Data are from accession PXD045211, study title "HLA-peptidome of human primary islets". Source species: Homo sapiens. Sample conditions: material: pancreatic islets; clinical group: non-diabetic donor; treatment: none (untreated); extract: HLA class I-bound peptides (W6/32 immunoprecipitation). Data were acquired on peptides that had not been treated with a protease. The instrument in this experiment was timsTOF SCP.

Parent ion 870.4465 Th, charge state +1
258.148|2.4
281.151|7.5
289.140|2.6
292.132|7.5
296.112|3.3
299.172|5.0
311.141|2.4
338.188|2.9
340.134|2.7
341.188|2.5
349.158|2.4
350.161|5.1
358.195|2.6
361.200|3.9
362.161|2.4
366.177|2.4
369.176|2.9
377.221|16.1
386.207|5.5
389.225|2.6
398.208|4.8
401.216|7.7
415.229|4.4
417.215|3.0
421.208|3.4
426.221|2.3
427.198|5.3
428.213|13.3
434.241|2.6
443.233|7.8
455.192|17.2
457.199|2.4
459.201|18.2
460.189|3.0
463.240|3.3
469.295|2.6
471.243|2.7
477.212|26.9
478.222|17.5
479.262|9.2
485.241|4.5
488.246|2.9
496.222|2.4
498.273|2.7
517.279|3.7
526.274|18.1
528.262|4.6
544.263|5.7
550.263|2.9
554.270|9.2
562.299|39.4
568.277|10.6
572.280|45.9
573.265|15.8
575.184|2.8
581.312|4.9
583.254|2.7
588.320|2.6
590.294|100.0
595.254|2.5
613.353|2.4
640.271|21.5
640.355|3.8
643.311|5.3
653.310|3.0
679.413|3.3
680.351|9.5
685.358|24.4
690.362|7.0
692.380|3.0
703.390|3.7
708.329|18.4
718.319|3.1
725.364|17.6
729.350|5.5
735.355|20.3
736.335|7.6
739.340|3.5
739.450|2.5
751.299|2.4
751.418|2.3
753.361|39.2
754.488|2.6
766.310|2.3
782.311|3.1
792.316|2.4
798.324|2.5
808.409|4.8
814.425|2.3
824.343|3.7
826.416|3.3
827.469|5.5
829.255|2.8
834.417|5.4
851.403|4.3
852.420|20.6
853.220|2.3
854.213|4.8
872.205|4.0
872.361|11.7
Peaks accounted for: 281.151: y2 | 428.213: y3 | 485.241: y4 | 572.280: y5 | 685.358: y6 | 299.172: b3 | 386.207: b4 | 443.233: b5 | 590.294: b6 | 753.361: b7 | 554.270: y5-H2O | 369.176: b4-NH3 | 573.265: b6-NH3 | 735.355: b7-H2O | 736.335: b7-NH3 | 415.229: a5 | 562.299: a6 | 725.364: a7 | 852.420: prec-H2O | 258.148: int(ISG) | 292.132: int(SGF) | 455.192: int(SGFY)
Candidates:
- GQISGFYV, probability 99%
Chemical formula: C41H59N9O12
Precursor error: +12.5 ppm
Cleavages seen: 6 of 7
Protein: Ferroptosis suppressor protein 1 (AIFM2, Q9BRQ8)
Residues: 339-346
Organism: Homo sapiens
Order not fixed by the main ion series: G1-Q2